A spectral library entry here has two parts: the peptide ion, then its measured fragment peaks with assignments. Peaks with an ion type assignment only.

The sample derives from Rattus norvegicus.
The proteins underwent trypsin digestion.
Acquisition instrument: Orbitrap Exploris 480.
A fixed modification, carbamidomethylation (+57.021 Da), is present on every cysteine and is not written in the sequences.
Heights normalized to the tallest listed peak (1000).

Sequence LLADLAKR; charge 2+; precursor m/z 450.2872
<pre>
175.119;944 (y1)
199.181;597 (a2)
227.175;226 (b2)
337.203;98 (y6++)
393.744;124 (y7++)
487.335;241 (y4)
602.363;216 (y5)
673.399;1000 (y6)
786.485;206 (y7)
</pre>
Certainty: 0.98